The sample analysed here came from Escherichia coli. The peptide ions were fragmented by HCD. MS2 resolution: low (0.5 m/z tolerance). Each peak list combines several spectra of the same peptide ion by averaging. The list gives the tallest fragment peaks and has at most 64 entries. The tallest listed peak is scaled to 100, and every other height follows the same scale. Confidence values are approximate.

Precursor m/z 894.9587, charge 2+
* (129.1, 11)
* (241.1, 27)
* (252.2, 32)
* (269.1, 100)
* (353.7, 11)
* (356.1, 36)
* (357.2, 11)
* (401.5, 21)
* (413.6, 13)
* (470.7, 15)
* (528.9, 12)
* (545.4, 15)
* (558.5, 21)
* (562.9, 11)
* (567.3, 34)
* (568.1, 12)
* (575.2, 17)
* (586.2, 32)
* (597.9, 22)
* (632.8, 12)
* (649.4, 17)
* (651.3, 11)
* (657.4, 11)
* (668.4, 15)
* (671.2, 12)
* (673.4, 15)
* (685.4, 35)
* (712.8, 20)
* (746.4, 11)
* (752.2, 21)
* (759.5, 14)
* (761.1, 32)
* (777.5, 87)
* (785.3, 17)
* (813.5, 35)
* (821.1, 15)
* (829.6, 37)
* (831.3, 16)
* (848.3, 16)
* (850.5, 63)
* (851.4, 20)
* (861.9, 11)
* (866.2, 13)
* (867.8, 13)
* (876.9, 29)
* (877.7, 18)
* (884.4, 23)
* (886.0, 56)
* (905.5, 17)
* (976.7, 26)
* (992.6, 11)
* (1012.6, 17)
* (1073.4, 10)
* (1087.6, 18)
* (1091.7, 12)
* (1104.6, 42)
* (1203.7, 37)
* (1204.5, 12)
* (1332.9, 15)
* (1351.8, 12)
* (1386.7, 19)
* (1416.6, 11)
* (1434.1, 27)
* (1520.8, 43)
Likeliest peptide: MHSTEVQAKPLFSWK [0.99]
Modifications: none
Molecular formula: C82H125N21O22S
Matched intensity: 54%
Backbone bonds with an ion: 10 of 14
Protein's organism: Escherichia coli
Residues the ladder does not order: P10-L11, F12-K15
Fragment annotation: 567.3 y4; 777.5 y6; 905.5 y7; 976.7 y8; 1104.6 y9; 1203.7 y10; 1332.9 y11; 1520.8 y13; 761.1 y13²⁺; 829.6 y14²⁺; 269.1 b2; 356.1 b3; 586.2 b5; 685.4 b6; 813.5 b7; 884.4 b8; 1012.6 b9; 129.1 y1-H2O; 759.5 y6-H2O; 1351.8 b12-H2O; 241.1 a2; 657.4 a6; 886.0 parent-H2O²⁺; 357.2 b3 13C